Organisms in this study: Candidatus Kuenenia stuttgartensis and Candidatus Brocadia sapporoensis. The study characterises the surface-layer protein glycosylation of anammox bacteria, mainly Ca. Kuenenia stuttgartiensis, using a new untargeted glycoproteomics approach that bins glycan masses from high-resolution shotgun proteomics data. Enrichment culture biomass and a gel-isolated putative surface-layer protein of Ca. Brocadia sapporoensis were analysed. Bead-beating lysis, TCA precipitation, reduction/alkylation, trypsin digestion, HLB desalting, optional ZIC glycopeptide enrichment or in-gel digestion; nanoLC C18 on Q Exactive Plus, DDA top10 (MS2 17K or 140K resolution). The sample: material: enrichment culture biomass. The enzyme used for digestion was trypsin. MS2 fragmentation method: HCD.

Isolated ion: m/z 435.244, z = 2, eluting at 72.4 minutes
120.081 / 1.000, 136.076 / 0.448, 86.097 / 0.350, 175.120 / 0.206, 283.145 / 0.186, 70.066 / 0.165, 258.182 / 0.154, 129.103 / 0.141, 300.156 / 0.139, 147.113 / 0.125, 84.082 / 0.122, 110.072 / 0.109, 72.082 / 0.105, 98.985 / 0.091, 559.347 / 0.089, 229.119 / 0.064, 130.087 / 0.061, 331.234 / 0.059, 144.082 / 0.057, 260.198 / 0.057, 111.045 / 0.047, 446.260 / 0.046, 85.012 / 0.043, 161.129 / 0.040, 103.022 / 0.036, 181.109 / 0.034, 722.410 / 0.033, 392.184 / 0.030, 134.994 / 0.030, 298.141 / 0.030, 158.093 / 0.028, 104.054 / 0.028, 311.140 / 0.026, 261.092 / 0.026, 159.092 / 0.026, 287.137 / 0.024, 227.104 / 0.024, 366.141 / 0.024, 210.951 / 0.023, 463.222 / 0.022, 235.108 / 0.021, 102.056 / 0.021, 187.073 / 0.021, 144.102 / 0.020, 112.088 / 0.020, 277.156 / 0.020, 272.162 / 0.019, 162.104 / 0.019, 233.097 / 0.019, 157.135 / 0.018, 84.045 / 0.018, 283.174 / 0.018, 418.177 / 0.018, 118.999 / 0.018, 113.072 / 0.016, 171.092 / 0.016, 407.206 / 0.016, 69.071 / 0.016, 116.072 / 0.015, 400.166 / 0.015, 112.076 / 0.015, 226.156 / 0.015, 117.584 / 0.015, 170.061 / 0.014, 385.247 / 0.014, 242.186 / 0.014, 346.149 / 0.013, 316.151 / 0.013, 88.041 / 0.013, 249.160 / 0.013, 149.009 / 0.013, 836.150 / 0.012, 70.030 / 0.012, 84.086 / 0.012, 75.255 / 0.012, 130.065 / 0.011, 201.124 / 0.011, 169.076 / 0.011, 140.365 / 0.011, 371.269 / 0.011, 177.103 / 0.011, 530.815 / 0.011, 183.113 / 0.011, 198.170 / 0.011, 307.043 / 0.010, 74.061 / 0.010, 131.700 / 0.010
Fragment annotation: imm(K-NH3) 84.082, imm(L/I) 86.097, imm(D) 88.041, imm(F) 120.081, y1-H2O+ 129.103, y1-NH3+ 130.087, imm(Y) 136.076, y1+ 147.113, int DA 187.073, int LD-CO 201.124, int LD 229.119, y2-H2O+ 242.186, int YL-CO 249.160, y2+ 260.198, int YL 277.156, a2+ 283.145, int LDA 300.156, b2+ 311.140, y3+ 331.234, int YLD 392.184, y4+ 446.260, int YLDA 463.222, y5+ 559.347, y6+ 722.410
Call: FYLDALK
Confidence: secure, 99%
Other contenders: -
Chemical formula: C43H64N8O11
Calculated mass: 868.4695 Da
Share of listed intensity explained: 61%
Cleavages seen: 6 of 6
Protein match: Uncharacterized protein (KsCSTR_42190, Q1PXG4)
Location: 20-26
Species: Kuenenia stuttgartiensis
Observed mass: 868.473 Da
Order taken from the database: none